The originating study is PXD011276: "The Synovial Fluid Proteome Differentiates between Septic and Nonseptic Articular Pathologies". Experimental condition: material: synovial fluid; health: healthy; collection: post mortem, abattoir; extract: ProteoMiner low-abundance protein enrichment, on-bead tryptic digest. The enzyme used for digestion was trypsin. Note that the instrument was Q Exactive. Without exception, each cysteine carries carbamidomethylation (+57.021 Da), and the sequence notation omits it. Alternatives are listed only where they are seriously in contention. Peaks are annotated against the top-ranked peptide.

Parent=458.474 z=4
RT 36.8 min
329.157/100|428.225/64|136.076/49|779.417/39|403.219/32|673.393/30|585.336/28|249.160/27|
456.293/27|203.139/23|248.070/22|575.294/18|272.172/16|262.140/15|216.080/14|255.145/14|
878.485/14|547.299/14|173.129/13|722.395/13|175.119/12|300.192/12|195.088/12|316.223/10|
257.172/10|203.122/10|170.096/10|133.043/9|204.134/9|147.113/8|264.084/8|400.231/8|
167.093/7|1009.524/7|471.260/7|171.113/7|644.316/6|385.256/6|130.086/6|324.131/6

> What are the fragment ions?
  175.119 y_1 +R
  272.172 y_2 +P
  385.256 y_3 +L
  456.293 y_4 +A
  585.336 y_5 +E
  722.395 y_6 +H
  779.417 y_7 +G
  878.485 y_8 +V
  1009.524 y_9 +M
  329.157 b_3 +RGD
  428.225 b_4 +V
  575.294 b_5 +F
  255.145 y_2-NH3
  644.316 b_6-H2O
  400.231 a_4
  547.299 a_5
  167.093 GH-CO internal
  195.088 GH internal
  248.070 SC internal
  324.131 GHE internal
  133.043 imm(C(cam))

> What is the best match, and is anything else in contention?
1. RGDVFSCMVGHEALPR | 0.99

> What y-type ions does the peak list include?
y1, y2, y3, y4, y5, y6, y7, y8 and y9.